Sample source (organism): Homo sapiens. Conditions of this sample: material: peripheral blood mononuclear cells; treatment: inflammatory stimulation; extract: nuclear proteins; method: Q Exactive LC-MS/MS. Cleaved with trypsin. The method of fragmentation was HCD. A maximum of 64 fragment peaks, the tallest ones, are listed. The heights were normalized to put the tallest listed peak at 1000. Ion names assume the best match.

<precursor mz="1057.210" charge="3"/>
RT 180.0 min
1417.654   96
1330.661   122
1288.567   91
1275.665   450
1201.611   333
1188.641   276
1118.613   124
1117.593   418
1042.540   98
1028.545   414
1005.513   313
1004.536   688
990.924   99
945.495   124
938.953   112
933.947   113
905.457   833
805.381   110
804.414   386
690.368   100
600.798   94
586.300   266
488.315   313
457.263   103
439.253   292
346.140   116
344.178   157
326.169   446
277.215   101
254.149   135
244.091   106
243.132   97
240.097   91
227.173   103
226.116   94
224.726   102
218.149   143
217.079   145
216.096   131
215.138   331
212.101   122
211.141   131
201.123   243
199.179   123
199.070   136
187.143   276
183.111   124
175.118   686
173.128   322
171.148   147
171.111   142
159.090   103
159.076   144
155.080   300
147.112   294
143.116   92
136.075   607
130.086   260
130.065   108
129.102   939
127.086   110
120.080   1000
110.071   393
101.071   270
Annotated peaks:
120.080  F immonium
175.118  y1
199.070  b2-H2O
217.079  b2
346.140  b3-H2O
488.315  y4
600.798  b10-H2O++
690.368  y6
804.414  y7
905.457  y8
938.953  b17-NH3++
1004.536  y9
1117.593  y10
1188.641  y11
1275.665  y12
Hits:
  ESFLNLRKDDASESTSLSALVTNSDLSLR at M+1 (prob. 90%)
Formula: C133H222N38O51
Calculated monoisotopic mass: 3167.5946 Da
Bond coverage: 10 of 28
Source protein: FGFR1 oncogene partner 2 (FGFR1OP2, Q9NVK5)
Species: Homo sapiens
Precursor neutral mass: 3168.608 Da (M+1 peak)
Residues the ladder does not order: E1-S2, F3-L17, S24-D25, L26-L28